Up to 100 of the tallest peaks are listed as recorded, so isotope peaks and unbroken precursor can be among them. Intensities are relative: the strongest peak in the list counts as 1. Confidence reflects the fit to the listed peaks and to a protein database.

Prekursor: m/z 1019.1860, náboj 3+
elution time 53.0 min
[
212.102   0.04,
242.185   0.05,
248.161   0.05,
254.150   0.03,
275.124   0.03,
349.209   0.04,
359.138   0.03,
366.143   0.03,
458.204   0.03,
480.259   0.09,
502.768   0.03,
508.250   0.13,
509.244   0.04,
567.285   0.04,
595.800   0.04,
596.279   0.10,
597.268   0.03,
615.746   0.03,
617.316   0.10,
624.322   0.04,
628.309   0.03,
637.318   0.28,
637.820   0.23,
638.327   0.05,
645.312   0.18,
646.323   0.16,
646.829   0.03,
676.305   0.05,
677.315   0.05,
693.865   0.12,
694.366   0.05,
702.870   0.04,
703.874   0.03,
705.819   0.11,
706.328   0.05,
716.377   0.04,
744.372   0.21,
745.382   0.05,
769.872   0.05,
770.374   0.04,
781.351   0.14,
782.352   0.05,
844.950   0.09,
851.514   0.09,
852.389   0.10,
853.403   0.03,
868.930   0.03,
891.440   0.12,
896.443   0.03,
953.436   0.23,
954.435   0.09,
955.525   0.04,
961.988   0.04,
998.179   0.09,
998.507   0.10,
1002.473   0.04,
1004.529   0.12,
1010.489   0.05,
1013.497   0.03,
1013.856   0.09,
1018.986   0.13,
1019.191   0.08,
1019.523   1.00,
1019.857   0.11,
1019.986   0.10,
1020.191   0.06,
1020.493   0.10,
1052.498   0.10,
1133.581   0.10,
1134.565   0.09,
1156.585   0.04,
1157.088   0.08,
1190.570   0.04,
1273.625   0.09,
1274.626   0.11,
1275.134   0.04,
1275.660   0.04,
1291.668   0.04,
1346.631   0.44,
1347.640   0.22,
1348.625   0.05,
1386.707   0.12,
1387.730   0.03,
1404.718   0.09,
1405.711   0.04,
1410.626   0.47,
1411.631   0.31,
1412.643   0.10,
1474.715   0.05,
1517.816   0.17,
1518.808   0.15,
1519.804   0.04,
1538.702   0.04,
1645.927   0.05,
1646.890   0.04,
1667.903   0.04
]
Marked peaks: y8 at 852.39, y9 at 953.44, y10 at 1052.50, y13 at 1410.63, y13^2 at 705.82, y14^2 at 769.87, y18^2 at 961.99, y21^2 at 1156.59, y23^2 at 1274.63, b5 at 508.25, b6 at 645.31, b7 at 744.37, b8 at 891.44, b9 at 1004.53, b9^2 at 502.77, b10 at 1133.58, b10^2 at 567.29, b11 at 1190.57, b11^2 at 595.80, b12 at 1291.67, b12^2 at 646.32, b13 at 1404.72, b13^2 at 702.87, b14 at 1517.82, b15 at 1645.93, b12-H2O at 1273.63, b12-H2O^2 at 637.32, b13-H2O at 1386.71, b13-H2O^2 at 693.87, a6 at 617.32, a7 at 716.38, p-NH3^3 at 1013.50, int PN at 212.10, int LK at 242.19, int HH at 275.12, int PNM(ox) at 359.14, int PNM(ox)V at 458.20, b12-H2O^2 13C at 637.82, b12-H2O^2 13C2 at 638.33, b12^2 13C at 646.83, b13-H2O^2 13C at 694.37, y13^2 13C at 706.33, b7 13C at 745.38, y14^2 13C at 770.37, y9 13C at 954.44, y21^2 13C at 1157.09, y23^2 13C at 1275.13, b13 13C at 1405.71, y13 13C at 1411.63, y13 13C2 at 1412.64, b14 13C at 1518.81, b14 13C2 at 1519.80
Candidate peptides:
1. ALADHHVFLEGTLLKPNM(ox)VTSGQSCSRK (prob. 0.95)
Precursor mass error: -0.6 ppm | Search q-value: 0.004 | Precursor neutral mass: 3054.536 Da | Order taken from the database: A1-H5, P16-M18, S21-K28

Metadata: Sampled organism(s): Dreissena polymorpha. Digested with trypsin. Measured on Q Exactive HF.